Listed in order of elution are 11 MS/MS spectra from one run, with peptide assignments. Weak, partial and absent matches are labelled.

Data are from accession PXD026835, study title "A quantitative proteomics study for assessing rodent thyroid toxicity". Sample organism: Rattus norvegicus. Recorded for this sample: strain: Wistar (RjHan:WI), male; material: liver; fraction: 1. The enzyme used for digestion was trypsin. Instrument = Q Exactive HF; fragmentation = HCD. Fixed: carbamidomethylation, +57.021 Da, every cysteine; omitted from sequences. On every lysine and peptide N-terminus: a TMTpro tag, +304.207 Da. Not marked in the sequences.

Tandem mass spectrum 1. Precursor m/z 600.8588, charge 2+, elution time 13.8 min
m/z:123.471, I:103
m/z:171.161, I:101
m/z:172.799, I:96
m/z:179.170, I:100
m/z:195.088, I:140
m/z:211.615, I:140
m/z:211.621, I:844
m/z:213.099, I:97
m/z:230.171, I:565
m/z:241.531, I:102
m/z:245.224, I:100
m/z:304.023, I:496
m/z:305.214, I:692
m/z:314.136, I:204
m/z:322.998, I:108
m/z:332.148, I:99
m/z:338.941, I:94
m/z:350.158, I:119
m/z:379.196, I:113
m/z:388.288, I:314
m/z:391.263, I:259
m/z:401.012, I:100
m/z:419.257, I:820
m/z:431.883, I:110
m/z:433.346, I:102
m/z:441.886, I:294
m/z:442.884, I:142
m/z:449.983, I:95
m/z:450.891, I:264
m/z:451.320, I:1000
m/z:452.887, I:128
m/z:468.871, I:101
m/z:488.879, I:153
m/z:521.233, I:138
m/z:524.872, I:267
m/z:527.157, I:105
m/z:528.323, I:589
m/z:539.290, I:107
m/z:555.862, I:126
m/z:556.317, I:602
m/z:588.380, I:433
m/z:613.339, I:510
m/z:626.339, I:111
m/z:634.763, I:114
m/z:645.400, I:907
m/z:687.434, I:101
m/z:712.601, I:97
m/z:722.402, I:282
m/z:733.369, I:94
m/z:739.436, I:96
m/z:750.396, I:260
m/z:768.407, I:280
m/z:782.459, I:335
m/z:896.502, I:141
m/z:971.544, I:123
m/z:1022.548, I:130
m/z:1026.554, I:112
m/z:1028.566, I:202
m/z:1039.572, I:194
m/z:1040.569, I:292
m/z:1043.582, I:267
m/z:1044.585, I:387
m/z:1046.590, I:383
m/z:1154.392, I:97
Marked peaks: nothing assigned
Leading candidate: none found
Precursor neutral mass: 1199.703 Da

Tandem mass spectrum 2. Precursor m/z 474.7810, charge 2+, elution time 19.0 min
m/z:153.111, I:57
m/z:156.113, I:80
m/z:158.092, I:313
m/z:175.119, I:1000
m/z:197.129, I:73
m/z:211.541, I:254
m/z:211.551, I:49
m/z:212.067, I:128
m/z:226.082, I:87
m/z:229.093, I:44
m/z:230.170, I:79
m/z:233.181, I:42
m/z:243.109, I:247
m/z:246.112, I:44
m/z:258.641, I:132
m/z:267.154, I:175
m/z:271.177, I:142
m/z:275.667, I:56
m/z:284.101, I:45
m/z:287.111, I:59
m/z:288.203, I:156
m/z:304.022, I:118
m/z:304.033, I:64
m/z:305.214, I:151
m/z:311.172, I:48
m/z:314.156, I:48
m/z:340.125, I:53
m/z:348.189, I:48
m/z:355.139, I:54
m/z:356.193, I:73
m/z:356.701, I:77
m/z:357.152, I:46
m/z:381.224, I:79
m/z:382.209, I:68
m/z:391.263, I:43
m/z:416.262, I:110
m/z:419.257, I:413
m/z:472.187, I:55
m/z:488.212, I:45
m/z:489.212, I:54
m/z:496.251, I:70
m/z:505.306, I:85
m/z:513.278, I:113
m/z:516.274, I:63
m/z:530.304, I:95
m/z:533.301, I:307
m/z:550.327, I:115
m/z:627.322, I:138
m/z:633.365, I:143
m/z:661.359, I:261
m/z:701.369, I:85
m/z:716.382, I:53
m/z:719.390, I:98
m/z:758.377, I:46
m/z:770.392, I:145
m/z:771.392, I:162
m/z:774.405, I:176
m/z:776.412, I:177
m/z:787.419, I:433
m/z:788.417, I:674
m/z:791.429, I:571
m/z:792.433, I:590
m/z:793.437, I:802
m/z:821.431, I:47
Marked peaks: 158.092 y1-NH3 | 175.119 y1 | 243.109 int(GGQ) | 271.177 y2-NH3 | 288.203 y2 | 305.214 whole tag | 356.193 int(GGQI) | 391.263 a2 | 416.262 y3 | 419.257 b2 | 505.306 a4 | 513.278 y5-NH3 | 530.304 y5 | 533.301 b4 | 633.365 a5 | 661.359 b5
Leading candidate: GGGGQIR
Probability correct: 40%
Precursor neutral mass: 947.547 Da

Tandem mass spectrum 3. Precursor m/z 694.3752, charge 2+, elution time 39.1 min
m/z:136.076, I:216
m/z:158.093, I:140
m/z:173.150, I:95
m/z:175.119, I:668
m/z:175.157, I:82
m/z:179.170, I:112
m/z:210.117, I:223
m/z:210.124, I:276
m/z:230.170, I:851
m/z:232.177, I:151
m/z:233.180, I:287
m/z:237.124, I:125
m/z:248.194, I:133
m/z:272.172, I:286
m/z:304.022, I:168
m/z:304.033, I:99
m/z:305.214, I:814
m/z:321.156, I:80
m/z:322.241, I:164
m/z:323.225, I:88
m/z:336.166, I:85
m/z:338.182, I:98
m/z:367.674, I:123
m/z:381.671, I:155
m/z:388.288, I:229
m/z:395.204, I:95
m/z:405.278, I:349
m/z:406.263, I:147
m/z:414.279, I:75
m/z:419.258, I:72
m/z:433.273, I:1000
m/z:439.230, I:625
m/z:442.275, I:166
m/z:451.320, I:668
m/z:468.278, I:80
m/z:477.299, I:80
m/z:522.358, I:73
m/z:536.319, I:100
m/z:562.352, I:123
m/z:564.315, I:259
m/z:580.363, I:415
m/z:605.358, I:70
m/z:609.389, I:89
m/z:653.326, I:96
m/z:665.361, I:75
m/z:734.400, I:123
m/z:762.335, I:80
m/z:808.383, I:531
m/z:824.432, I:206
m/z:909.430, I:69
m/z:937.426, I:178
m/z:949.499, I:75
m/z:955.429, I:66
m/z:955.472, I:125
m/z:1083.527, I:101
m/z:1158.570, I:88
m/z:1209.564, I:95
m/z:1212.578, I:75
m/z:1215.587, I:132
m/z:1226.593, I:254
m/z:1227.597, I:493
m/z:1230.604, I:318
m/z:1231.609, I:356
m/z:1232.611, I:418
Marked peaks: nothing assigned
Leading candidate: no reliable match
Precursor neutral mass: 1386.736 Da

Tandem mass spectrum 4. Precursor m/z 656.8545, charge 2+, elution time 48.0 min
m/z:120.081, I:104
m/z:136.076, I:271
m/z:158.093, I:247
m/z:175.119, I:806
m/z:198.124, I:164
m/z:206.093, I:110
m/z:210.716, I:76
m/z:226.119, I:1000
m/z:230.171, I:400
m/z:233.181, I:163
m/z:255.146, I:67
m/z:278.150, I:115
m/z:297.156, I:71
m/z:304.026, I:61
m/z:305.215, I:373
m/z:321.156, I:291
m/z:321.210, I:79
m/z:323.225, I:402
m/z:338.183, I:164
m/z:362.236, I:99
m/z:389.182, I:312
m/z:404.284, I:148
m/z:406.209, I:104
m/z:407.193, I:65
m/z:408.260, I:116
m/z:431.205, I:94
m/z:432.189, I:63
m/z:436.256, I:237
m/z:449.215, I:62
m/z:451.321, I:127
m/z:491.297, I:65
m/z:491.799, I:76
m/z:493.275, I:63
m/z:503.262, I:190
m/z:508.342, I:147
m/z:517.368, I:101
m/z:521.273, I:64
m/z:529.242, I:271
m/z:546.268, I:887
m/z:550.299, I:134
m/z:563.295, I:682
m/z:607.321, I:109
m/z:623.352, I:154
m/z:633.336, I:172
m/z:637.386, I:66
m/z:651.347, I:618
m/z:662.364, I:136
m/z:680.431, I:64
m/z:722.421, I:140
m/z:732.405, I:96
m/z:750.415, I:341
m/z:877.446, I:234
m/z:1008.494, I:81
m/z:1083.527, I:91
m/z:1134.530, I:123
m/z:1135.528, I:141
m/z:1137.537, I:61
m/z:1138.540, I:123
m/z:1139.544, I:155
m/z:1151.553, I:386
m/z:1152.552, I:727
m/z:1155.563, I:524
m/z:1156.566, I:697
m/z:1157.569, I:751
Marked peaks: 136.076 immonium Y | 158.093 y1-NH3 | 175.119 y1 | 305.215 whole tag | 321.156 y2-NH3 | 338.183 y2 | 389.182 int(PQY) | 408.260 a1 | 436.256 b1 | 449.215 y3-NH3 | 493.275 b2 | 546.268 y4-NH3 | 550.299 b3 | 563.295 y4 | 623.352 a4 | 633.336 b4-H2O | 651.347 b4 | 662.364 y5 | 722.421 a5 | 732.405 b5-H2O | 750.415 b5 | 877.446 y8
Leading candidate: MGGTVPQYR
Probability correct: 99%
Monoisotopic mass: 1311.6930 Da | Matched intensity: 43% | Precursor neutral mass: 1311.694 Da

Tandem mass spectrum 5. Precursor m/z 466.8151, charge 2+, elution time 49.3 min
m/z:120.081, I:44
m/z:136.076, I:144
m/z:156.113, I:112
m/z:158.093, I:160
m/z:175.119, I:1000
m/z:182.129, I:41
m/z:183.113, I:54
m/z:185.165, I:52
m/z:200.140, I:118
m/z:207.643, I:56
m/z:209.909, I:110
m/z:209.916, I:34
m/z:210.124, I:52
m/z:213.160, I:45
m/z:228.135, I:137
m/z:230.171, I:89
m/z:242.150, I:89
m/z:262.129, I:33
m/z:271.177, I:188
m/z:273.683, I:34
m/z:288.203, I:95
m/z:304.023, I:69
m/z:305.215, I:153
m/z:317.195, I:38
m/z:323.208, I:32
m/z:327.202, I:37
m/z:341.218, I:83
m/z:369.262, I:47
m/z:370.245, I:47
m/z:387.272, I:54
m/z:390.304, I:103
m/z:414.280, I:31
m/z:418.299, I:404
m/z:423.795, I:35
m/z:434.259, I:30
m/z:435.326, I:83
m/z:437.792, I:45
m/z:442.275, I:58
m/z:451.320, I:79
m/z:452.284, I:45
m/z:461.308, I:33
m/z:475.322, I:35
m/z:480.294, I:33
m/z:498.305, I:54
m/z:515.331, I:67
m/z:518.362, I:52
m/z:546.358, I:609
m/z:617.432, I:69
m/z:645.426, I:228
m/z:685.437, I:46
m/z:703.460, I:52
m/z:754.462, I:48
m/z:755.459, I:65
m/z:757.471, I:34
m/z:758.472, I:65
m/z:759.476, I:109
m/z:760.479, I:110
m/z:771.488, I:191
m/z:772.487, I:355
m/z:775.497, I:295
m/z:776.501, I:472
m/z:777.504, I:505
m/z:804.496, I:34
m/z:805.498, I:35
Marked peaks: nothing assigned
Leading candidate: no reliable match
Precursor neutral mass: 931.616 Da

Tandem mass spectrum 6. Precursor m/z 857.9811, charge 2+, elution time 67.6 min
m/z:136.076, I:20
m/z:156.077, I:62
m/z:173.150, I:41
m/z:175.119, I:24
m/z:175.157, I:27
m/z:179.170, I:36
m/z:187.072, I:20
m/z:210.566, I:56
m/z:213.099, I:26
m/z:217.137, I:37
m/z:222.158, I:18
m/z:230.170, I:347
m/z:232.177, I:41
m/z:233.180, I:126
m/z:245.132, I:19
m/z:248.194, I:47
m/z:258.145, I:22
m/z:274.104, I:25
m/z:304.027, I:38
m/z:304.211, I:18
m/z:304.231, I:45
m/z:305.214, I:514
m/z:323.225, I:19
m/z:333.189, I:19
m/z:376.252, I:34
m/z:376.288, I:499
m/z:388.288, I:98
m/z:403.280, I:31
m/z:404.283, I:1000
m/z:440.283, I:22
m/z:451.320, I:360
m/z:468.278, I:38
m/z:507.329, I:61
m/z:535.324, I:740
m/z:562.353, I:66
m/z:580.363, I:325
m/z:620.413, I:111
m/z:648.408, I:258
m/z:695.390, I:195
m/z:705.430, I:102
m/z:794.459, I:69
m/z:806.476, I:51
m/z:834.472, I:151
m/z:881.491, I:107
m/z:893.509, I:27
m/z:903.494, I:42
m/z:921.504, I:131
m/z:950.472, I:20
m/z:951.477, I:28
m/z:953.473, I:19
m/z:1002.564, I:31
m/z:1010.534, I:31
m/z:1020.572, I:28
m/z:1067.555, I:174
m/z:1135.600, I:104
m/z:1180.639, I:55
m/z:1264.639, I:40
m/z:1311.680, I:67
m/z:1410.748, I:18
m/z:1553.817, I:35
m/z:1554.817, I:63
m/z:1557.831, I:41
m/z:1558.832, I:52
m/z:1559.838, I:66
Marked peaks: 187.072 int(GE) | 217.137 int(MI-CO) | 245.132 int(MI) | 274.104 int(GES) | 305.214 whole tag | 376.288 a1 | 404.283 b1 | 451.320 y1 | 507.329 a2 | 535.324 b2 | 562.353 y2-H2O | 580.363 y2 | 620.413 a3 | 648.408 b3 | 695.390 y3 | 705.430 b4 | 794.459 y4 | 806.476 a5 | 834.472 b5 | 881.491 y5 | 893.509 a6 | 903.494 b6-H2O | 921.504 b6 | 1002.564 b7-H2O | 1010.534 y6 | 1020.572 b7 | 1067.555 y7 | 1135.600 b8 | 1180.639 y8 | 1264.639 b9 | 1311.680 y9
Leading candidate: VMIGESVDEK
Probability correct: 99%
Monoisotopic mass: 1713.9468 Da | Matched intensity: 77% | Precursor neutral mass: 1713.948 Da

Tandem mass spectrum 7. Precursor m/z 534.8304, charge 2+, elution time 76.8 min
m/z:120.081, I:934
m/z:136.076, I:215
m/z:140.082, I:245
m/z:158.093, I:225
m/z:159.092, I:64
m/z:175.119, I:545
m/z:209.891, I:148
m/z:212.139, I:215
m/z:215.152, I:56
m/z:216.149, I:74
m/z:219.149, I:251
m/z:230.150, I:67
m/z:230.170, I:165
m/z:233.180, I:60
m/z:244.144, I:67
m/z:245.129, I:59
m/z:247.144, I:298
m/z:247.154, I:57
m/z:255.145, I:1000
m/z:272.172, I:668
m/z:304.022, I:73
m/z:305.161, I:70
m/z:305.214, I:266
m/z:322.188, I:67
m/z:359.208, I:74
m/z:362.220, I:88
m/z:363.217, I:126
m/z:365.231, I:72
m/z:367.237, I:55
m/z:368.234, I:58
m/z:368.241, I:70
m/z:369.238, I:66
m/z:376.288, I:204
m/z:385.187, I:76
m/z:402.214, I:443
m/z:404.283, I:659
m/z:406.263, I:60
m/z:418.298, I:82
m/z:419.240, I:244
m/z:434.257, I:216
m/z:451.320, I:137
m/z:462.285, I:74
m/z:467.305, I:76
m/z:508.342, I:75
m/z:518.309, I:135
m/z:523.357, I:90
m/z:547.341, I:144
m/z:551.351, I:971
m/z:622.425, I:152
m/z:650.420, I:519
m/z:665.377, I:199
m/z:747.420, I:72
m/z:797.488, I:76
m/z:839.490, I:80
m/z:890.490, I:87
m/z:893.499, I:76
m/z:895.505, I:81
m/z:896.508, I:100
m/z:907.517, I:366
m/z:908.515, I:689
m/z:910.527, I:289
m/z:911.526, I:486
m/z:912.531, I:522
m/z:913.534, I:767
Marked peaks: nothing assigned
Leading candidate: no confident match
Precursor neutral mass: 1067.646 Da

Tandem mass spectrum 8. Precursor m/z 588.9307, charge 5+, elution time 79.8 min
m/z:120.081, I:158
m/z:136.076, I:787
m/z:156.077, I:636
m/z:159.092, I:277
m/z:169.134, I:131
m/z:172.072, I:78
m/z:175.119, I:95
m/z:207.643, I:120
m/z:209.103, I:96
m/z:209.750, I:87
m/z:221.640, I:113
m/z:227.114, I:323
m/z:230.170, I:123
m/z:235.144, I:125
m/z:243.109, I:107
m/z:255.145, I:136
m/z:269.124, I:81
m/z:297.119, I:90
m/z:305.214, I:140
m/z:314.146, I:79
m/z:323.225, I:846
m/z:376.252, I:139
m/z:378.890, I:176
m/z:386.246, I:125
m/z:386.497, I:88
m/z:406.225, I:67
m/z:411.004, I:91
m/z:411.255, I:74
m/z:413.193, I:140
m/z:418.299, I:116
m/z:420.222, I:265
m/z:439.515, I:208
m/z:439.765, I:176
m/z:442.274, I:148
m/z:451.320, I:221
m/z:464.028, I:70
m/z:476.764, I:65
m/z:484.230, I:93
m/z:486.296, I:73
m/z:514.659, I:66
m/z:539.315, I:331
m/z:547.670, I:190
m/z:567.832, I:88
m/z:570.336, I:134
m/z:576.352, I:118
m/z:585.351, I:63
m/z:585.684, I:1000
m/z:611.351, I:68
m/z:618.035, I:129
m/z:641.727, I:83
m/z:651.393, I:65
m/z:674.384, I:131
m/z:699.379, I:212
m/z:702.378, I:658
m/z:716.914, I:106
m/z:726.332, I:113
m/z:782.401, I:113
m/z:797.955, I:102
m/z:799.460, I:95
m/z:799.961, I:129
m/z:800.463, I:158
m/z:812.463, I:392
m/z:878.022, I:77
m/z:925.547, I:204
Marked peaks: nothing assigned
Leading candidate: no confident match
Precursor neutral mass: 2939.617 Da
Seems to contain ions of: AYYHLLEQVAPR, 3+, precursor 588.67. Ions: 175.119 y1 | 442.274 y4 | 539.315 b2 | 570.336 y5 | 699.379 y6 | 702.378 b3 | 812.463 y7 | 925.547 y8

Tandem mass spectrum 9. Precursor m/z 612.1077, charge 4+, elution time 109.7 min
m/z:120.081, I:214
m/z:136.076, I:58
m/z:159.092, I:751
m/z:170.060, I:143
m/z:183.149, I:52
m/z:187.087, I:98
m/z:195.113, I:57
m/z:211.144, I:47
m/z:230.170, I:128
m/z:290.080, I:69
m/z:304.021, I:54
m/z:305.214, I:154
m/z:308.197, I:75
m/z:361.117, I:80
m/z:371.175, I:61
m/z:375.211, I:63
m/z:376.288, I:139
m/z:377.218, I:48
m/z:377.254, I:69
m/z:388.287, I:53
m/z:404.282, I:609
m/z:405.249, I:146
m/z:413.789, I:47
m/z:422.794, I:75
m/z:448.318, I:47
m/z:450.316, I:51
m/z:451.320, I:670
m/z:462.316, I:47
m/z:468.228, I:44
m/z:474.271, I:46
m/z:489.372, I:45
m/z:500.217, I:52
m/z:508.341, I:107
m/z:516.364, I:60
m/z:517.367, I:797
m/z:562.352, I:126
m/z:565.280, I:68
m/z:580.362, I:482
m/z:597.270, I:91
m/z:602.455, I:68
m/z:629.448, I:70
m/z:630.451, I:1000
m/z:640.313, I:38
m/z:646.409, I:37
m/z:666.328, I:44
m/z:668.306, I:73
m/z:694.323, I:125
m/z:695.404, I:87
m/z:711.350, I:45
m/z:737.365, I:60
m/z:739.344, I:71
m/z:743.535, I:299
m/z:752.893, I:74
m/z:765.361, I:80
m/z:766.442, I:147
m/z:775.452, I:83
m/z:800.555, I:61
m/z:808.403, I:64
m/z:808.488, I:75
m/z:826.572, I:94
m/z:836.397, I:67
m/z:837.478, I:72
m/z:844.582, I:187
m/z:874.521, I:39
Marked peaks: 159.092 immonium W | 183.149 int(PL-CO) | 195.113 int(PP) | 211.144 int(PL) | 290.080 int(CE) | 305.214 whole tag | 308.197 int(PPL) | 361.117 int(CEA) | 371.175 int(PLC) | 375.211 y3-NH3²⁺ | 376.288 a1 | 404.282 b1 | 405.249 int(PPPL) | 451.320 y1 | 468.228 int(PPLC) | 489.372 a2 | 500.217 int(PLCE) | 517.367 b2 | 562.352 y2-H2O | 565.280 int(PPPLC) | 580.362 y2 | 597.270 int(PPLCE) | 602.455 a3 | 630.451 b3 | 668.306 int(PPLCEA) | 694.323 int(PPPLCE) | 743.535 b4 | 752.893 y10²⁺ | 766.442 y3 | 826.572 b5-H2O | 837.478 y4 | 844.582 b5
Leading candidate: VILITPPPLCEAAWEK
Probability correct: 99%
Monoisotopic mass: 2444.3998 Da | Matched intensity: 75% | Precursor neutral mass: 2444.402 Da

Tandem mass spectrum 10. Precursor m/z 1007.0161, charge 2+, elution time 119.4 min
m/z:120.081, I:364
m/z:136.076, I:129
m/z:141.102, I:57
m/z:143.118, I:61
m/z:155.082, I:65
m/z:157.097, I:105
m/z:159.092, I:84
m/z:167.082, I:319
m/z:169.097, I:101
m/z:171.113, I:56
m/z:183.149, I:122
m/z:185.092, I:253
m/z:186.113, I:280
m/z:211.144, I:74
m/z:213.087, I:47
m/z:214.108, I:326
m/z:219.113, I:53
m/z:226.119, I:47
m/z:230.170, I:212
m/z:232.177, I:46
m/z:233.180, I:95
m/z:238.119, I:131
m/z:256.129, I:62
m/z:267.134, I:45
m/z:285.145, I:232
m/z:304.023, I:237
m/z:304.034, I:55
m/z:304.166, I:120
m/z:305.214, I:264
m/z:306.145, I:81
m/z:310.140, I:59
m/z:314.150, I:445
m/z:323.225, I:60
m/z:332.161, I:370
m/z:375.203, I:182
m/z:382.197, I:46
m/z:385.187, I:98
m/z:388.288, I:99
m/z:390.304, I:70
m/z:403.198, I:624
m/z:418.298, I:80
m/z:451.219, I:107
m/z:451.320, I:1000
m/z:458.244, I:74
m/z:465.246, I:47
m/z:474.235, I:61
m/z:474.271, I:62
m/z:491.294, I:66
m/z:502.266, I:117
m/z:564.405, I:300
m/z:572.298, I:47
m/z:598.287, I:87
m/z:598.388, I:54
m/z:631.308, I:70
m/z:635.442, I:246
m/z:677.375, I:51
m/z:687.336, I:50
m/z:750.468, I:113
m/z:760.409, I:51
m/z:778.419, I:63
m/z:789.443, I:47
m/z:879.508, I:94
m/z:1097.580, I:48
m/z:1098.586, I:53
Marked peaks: nothing assigned
Leading candidate: unidentified
Precursor neutral mass: 2012.018 Da

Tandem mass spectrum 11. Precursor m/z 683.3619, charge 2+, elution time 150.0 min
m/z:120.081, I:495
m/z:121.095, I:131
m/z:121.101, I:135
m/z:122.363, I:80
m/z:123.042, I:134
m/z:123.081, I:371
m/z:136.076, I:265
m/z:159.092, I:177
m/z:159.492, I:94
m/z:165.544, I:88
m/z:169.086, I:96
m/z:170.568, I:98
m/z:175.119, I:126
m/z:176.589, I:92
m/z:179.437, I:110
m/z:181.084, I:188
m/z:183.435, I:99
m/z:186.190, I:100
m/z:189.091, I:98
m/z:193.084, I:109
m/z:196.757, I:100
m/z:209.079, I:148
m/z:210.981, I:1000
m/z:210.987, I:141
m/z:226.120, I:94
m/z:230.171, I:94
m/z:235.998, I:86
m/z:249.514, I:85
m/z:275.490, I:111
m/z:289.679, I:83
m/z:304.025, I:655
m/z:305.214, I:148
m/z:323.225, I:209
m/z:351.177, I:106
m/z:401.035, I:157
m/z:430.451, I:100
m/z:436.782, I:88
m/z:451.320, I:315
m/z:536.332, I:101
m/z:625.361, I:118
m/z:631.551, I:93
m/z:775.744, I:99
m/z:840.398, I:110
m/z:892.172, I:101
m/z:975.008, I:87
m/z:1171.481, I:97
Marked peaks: nothing assigned
Leading candidate: no reliable match
Precursor neutral mass: 1364.709 Da